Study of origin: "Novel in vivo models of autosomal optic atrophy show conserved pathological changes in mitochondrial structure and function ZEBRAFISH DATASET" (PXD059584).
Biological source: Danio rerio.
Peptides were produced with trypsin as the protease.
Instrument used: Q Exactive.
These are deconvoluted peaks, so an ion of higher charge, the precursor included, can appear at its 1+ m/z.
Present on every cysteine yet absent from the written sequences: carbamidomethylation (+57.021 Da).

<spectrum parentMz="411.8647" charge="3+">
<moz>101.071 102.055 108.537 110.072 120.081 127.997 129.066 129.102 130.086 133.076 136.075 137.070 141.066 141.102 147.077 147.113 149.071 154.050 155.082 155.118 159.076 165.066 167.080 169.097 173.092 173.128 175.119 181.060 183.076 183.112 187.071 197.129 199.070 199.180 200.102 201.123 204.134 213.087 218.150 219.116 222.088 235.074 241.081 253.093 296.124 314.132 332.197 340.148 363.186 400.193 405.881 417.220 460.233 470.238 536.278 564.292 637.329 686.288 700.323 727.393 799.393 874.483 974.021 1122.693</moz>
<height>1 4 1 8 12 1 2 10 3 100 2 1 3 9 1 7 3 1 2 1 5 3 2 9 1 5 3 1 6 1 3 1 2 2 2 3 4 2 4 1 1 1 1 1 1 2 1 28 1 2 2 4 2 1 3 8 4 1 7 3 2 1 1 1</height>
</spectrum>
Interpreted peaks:
129.102 → y(1)-H2O+
110.072 → immonium H
700.323 → y(6)+
147.113 → y(1)+
173.128 → a(2)+
102.055 → immonium E
218.150 → y(2)+
201.123 → b(2)+
130.086 → y(1)-NH3+
799.393 → y(7)+
470.238 → y(4)+
183.112 → b(2)-H2O+
Candidate sequences:
#1 LSSM[Oxidation]VTEHDAK	probable
Formula: C50H84N14O20S
Share of listed intensity explained: 18%
Backbone bonds with an ion: 6 of 10
Source protein: Tyrosine--tRNA ligase, cytoplasmic (yars1, Q6TGS6)
Taxon: Danio rerio
Measured neutral mass: 1232.572 Da
Order not fixed by the main ion series: L1-S2, S3-M4, T6-E7, H8-D9